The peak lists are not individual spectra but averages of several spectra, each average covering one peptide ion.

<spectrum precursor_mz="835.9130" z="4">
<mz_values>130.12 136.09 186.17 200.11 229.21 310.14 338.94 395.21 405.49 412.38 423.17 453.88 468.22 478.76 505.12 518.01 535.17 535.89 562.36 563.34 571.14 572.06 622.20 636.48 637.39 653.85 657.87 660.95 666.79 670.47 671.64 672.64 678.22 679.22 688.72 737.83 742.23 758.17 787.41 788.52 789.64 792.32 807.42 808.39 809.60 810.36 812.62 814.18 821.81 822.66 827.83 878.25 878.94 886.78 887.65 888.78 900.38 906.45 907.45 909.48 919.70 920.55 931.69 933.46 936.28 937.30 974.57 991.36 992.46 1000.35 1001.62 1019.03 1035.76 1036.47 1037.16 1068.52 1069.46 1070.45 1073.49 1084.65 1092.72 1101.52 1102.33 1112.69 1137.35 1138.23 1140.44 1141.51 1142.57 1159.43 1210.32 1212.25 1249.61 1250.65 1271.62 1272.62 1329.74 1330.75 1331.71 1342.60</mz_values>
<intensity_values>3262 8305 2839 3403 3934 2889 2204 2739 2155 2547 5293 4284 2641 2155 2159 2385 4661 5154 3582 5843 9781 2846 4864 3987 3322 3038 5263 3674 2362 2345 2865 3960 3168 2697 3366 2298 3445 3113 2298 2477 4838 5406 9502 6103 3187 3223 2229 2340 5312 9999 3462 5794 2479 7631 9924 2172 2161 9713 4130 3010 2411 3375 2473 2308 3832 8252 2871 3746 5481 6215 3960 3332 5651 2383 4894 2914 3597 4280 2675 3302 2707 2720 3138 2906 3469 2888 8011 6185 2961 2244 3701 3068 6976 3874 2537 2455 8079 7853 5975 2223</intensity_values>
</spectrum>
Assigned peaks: Y immonium at 136.09, b3 at 310.14, a4 or b8-H2O 2+ at 395.21, b4 at 423.17, b9 2+ at 453.88, y5 at 562.36, b12 2+ at 636.48, b20 3+ or b13 2+ at 671.64, y22 3+ or y14 2+ at 758.17, y7-H2O at 787.41, b8 at 807.42, b8 M+1 at 808.39, y23 3+ at 812.62, y16 2+ at 821.81, y17 2+ at 886.78, b9 at 906.45, b9 M+1 at 907.45, b19-H2O 2+ at 933.46, y18 2+ at 936.28, y19 2+ at 1000.35, y20 2+ at 1035.76, b10 at 1069.46, y10-H2O or y21 2+ at 1101.52, b24 2+ at 1212.25, b12 at 1271.62, b12 M+1 at 1272.62, y12 at 1329.74, y12 M+1 at 1330.75, b13 at 1342.60
Proposed peptides:
1. DHGLPATDVYAMAQVEGAGKPLSNLQN[+0.9840]GQMVK	good
Modified residues: deamidation on N27; Elemental formula: C143H230N40O48S2; Share of listed intensity explained: 33%; Protein's organism: Escherichia coli; Residues whose order the peaks leave open: D1-G3, P5-D8, A11-M12, G17-K20, P21-N24, L25-N27, G28-K32

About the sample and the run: Source organism: Escherichia coli. Fragmentation by HCD. Low-resolution MS/MS; allow 0.5 m/z on fragment masses.